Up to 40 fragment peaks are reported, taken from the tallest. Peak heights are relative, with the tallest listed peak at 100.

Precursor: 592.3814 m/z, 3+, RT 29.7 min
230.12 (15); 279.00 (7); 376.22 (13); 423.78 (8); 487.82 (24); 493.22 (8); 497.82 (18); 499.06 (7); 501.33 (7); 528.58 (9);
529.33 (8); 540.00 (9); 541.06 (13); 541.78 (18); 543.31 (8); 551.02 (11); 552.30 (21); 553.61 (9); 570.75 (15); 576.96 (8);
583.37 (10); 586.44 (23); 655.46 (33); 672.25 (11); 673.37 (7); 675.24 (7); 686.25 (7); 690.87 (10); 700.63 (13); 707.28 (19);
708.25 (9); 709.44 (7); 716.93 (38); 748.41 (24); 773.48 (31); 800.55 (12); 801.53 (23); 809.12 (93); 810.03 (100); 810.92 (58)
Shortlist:
#1 [TMT6plex]-ISLEEQLK[TMT6plex]K[TMT6plex] | 99%
Theoretical neutral mass: 1774.1173 Da
Bonds covered: 6 of 8
Protein match: Rab GTPase-binding effector protein 1 (RABEP1, Q15276)
Protein positions: 777-785
Protein's organism: Homo sapiens
Assignments:
230.12 (15) "?"; 279.00 (7) "?"; 376.22 (13) "y1"; 423.78 (8) "y3^2+"; 487.82 (24) "y4^2+"; 493.22 (8) "?"; 497.82 (18) "?"; 499.06 (7) "?"; 501.33 (7) "?"; 528.58 (9) "?";
529.33 (8) "?"; 540.00 (9) "?"; 541.06 (13) "?"; 541.78 (18) "?"; 543.31 (8) "b3"; 551.02 (11) "?"; 552.30 (21) "y5^2+"; 553.61 (9) "?"; 570.75 (15) "?"; 576.96 (8) "?";
583.37 (10) "?"; 586.44 (23) "precursor-18^3+"; 655.46 (33) "?"; 672.25 (11) "b4"; 673.37 (7) "?"; 675.24 (7) "?"; 686.25 (7) "?"; 690.87 (10) "?"; 700.63 (13) "b8^2+"; 707.28 (19) "?";
708.25 (9) "?"; 709.44 (7) "?"; 716.93 (38) "y8^2+"; 748.41 (24) "?"; 773.48 (31) "?"; 800.55 (12) "?"; 801.53 (23) "b5"; 809.12 (93) "?"; 810.03 (100) "?"; 810.92 (58) "?"

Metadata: The sample analysed here came from Homo sapiens. Sample conditions: material: cultured cells (cell lysate); medium: RPMI with 10% FBS. Peptides were generated by digestion with trypsin. Instrument: Orbitrap Fusion Lumos; fragmentation: CID. The fragment scans are low resolution (about ±0.5 m/z).